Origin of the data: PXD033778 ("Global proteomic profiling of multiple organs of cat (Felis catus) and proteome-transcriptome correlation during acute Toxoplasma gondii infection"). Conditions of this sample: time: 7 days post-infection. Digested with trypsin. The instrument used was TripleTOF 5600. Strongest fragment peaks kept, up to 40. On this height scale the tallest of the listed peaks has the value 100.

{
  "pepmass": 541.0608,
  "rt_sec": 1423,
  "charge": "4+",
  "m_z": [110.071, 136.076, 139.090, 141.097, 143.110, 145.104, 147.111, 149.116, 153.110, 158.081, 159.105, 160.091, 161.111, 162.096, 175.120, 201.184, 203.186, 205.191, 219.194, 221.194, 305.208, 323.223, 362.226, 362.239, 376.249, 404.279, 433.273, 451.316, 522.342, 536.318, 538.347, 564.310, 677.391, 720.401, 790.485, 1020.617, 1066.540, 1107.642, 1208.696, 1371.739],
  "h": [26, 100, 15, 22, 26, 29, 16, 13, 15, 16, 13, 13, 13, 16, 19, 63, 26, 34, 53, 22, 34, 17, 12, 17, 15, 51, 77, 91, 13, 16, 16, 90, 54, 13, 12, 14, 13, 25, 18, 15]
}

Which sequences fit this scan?
  (itraq8)-GAMIIYTSGTTGRPK(itraq8) (confident, 99%)

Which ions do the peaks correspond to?
136.076 -> immonium Y; 451.316 -> y(1); 564.310 -> b(3); 433.273 -> b(2); 677.391 -> b(4); 1107.642 -> y(8); 1208.696 -> y(9); 362.239 -> b(1); 536.318 -> a(3); 1371.739 -> y(10); 1020.617 -> y(7); 790.485 -> b(5)

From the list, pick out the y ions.
y1, y7, y8, y9 and y10.

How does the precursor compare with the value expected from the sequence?
Error -2.1 ppm vs. calculated m/z 541.0619.

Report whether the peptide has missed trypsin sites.
None were missed.